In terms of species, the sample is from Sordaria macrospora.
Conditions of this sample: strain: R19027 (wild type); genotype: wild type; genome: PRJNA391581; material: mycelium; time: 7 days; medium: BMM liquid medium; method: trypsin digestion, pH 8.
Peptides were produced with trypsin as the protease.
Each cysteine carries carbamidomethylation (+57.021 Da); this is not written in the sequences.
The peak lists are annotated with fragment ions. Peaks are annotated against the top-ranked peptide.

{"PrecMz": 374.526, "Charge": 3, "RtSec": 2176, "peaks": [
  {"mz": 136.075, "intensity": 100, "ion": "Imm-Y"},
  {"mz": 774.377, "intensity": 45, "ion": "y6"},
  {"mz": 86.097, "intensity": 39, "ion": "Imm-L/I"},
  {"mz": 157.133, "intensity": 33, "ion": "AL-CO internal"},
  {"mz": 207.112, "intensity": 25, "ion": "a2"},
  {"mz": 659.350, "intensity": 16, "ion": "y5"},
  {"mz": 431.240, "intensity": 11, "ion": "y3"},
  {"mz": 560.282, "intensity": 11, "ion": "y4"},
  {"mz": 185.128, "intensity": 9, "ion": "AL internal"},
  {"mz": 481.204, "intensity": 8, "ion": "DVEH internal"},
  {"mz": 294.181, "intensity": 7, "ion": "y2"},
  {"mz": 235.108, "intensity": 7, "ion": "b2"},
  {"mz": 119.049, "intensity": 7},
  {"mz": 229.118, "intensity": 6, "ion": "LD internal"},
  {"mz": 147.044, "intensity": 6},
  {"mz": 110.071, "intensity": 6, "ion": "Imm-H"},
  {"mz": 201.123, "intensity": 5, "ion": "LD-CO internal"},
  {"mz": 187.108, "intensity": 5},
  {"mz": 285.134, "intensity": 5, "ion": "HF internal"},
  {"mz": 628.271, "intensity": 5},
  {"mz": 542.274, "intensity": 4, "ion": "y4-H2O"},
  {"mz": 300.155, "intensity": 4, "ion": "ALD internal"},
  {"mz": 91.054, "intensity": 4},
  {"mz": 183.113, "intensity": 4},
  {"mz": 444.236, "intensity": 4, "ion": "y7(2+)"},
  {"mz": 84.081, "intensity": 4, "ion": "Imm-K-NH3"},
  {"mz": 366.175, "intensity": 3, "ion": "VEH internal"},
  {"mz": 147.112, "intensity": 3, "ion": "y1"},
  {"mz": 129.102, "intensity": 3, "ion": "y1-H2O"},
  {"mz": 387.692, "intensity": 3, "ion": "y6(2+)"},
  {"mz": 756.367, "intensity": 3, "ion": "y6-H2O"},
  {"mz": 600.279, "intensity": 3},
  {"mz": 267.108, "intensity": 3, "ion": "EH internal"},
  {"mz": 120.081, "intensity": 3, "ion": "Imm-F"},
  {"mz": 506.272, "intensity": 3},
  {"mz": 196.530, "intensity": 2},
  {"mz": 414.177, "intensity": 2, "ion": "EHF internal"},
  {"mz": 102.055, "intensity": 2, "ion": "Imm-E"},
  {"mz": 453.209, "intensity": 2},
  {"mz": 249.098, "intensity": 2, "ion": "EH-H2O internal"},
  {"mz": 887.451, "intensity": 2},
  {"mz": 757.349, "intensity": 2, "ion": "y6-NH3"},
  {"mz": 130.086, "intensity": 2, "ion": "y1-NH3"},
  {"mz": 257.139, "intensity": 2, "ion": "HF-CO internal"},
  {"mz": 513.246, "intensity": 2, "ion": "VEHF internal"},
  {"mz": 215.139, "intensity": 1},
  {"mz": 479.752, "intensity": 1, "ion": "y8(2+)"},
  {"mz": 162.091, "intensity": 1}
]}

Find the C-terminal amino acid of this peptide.
Lysine, K.

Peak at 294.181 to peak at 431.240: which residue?
The residue matching the gap of 137.059 is histidine (H), residue mass 137.059.

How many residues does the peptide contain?
9 residues long.

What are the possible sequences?
  YALDVEHFK 99%

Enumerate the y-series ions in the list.
y1, y2, y3, y4, y5, y6, y7 and y8.

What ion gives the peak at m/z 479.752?
m/z 479.752, ion y8(2+), the last 8 residues (ALDVEHFK), charge 2+.

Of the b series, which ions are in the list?
b2.